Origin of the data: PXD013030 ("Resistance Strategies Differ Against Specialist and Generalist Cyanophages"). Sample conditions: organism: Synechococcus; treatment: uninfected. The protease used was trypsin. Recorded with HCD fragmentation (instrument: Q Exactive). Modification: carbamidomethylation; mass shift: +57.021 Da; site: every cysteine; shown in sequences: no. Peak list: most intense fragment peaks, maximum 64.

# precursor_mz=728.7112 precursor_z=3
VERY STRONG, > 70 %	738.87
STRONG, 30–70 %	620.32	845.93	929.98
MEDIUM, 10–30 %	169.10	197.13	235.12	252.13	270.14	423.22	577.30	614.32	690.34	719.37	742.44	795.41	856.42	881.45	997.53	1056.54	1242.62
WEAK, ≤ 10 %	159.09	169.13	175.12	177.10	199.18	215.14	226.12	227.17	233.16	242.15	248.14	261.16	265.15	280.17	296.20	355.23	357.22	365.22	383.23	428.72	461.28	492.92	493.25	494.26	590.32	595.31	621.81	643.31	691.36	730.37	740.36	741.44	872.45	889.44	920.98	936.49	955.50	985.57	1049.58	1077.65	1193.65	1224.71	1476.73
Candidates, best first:
1. [Gln->pyro-Glu]-QTLPATLPHWTVHEQSISR, probability 0.99
Observed mass: 2183.112 Da
Order taken from the database: Q1-L3, Q15-S18
Ion assignments: 159.09 imm W; 169.10 int PA; 175.12 y1; 197.13 int TL-H2O; 215.14 int TL; 235.12 int PH; 252.13 int PAT-H2O; 270.14 int PAT; 383.23 int TLPA; 423.22 b4; 428.72 y7++; 494.26 b5; 577.30 b6-H2O; 590.32 y5; 595.31 b6; 620.32 y16+++; 621.81 y10++; 690.34 y11++; 691.36 b7-NH3; 719.37 y6; 738.87 y12++; 795.41 y13++; 845.93 y14++; 872.45 y15-H2O++; 881.45 y15++; 920.98 y16-H2O++; 929.98 y16++; 955.50 y8; 1056.54 y9; 1242.62 y10; 1476.73 y12